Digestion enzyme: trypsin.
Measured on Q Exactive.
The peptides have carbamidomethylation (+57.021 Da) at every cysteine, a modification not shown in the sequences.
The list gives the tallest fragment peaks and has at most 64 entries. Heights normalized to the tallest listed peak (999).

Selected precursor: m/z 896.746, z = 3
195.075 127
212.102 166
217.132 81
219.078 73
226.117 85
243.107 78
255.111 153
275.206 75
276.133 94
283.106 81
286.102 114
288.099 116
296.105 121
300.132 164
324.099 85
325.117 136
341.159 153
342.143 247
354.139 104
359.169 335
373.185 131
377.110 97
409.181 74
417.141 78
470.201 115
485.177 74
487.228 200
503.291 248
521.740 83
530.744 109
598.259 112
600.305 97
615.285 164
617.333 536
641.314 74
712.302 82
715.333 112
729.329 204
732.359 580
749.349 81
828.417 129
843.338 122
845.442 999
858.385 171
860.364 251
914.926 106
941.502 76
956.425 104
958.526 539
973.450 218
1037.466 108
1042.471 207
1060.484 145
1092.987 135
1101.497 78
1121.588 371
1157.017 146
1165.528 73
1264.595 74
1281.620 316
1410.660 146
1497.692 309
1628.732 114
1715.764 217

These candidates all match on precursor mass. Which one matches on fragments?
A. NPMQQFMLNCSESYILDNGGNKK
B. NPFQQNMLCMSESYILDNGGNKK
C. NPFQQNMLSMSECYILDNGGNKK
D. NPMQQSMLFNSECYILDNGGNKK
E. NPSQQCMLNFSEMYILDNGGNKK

C; NPFQQNMLSMSECYILDNGGNKK.

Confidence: firm
Explained peaks:
195.075,b_2-NH3
212.102,b_2
219.078,internal SM
243.107,internal QN
275.206,y_2
276.133,internal FQ
296.105,internal CY-CO
324.099,internal CY
341.159,b_3-H2O
342.143,b_3-NH3
359.169,b_3
373.185,internal PFQ
377.110,internal SEC
470.201,b_4-NH3
487.228,b_4
503.291,y_5
598.259,b_5-NH3
600.305,y_6-NH3
615.285,b_5
617.333,y_6
641.314,y_11++
712.302,b_6-NH3
715.333,y_7-NH3
729.329,b_6
732.359,y_7
749.349,y_13++
828.417,y_8-NH3
843.338,b_7-NH3
845.442,y_8
858.385,y_15++
860.364,b_7
914.926,y_16++
941.502,y_9-NH3
956.425,b_8-NH3
958.526,y_9
973.450,b_8
1037.466,y_18++
1042.471,b_9-H2O
1060.484,b_9
1092.987,y_19-NH3++
1101.497,y_19++
1121.588,y_10
1157.017,y_20-NH3++
1165.528,y_20++
1264.595,y_11-NH3
1281.620,y_11
1410.660,y_12
1497.692,y_13
1628.732,y_14
1715.764,y_15